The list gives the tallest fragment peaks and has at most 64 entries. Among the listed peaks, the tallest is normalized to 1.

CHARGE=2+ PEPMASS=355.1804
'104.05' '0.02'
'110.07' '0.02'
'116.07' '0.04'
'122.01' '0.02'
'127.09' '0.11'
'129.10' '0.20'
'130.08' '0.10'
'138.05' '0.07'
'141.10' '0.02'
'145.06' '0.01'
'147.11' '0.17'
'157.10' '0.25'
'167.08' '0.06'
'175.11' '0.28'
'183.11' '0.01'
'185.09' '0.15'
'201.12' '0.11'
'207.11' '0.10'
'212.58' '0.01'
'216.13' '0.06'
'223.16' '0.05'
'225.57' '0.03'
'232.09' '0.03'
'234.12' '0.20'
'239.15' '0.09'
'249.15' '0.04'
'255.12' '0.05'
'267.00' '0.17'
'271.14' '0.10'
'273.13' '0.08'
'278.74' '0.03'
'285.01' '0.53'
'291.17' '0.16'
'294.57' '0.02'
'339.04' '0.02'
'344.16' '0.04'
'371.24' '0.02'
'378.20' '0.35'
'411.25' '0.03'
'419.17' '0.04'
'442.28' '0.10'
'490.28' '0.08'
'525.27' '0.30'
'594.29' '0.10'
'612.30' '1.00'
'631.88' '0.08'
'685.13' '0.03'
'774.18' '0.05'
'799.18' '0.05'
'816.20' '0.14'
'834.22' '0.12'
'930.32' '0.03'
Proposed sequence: PSFSGSK
Reliability: 99%
Modified residues: none
Chemical formula: C31H48N8O11
Theoretical neutral mass: 708.3443 Da
Mass error: +2.8 ppm
Explained intensity: 48%
Bonds covered: 5 of 6
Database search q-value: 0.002
Observed mass: 708.346 Da
Order taken from the database: G5-S6
Annotation:
147.11  y1
291.17  y3
378.20  y4
525.27  y5
612.30  y6
185.09  b2
129.10  y1-H2O
216.13  y2-H2O
594.29  y6-H2O
167.08  b2-H2O
157.10  a2
145.06  int SG
232.09  int SGS

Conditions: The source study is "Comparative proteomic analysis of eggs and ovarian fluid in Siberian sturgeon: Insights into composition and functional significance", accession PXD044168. Taxonomy: Acipenser baerii. Protease for the digest: trypsin. Spectra were acquired on Orbitrap Exploris 480.